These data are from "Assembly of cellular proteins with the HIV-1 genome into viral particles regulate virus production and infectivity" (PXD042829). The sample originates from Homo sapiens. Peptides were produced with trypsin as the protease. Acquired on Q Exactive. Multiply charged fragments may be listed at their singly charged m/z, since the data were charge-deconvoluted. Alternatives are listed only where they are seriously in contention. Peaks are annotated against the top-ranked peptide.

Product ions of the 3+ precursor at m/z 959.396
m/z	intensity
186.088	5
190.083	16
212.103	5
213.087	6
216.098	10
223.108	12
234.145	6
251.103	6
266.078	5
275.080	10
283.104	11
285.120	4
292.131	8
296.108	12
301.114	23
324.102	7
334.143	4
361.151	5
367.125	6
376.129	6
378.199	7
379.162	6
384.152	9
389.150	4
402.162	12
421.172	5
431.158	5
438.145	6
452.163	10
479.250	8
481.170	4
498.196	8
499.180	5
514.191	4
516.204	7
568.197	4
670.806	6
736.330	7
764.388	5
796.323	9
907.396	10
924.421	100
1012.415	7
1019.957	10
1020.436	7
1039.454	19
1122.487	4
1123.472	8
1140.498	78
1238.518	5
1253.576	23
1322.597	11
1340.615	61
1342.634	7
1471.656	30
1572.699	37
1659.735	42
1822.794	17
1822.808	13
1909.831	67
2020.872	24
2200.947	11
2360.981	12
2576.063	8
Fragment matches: 924.421 -> y8, 1140.498 -> y10, 1909.831 -> y17, 1340.615 -> y12, 1659.735 -> y15, 1572.699 -> y14, 1471.656 -> y13, 2020.872 -> y18-17, 301.114 -> b3, 1253.576 -> y11, 1039.454 -> y9, 1822.794 -> y16, 296.108 -> internal C(cam)Y-28, 223.108 -> internal SY-28, 2360.981 -> y20, 402.162 -> b4, 283.104 -> b3-18, 2200.947 -> y19, 1322.597 -> y12-18, 216.098 -> internal TN, 452.163 -> internal C(cam)YQ, 275.080 -> internal NC(cam), 907.396 -> y8-17, 384.152 -> b4-18, 479.250 -> y5, 292.131 -> internal YQ, 2576.063 -> y22, 498.196 -> b5-18, 1123.472 -> y10-17, 516.204 -> b5, 378.199 -> y4, 736.330 -> y13^2, 324.102 -> internal C(cam)Y, 234.145 -> y2, 251.103 -> internal SY, 438.145 -> internal NC(cam)Y, 376.129 -> internal TNC(cam), 670.806 -> y12^2, 379.162 -> internal YQS, 499.180 -> b5-17, 186.088 -> internal GQ, 361.151 -> internal YQS-18, 764.388 -> y7, 1122.487 -> y10-18
Hits:
  N(deam)GQTNC(cam)YQSYSTMSITDC(cam)RETGSSK, good
  NGQ(deam)TNC(cam)YQSYSTMSITDC(cam)RETGSSK, speculative
Positional isomers that this scan does not fully resolve.
Modifications: deamidation on N1, carbamidomethylation on C6 and carbamidomethylation on C18; Theoretical neutral mass: 2875.1695 Da; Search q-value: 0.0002; Protein's organism: Bos taurus; Order not shown by the fragments: N1-Q3, Y7-Q8, R19-E20, G22-S23, S24-K25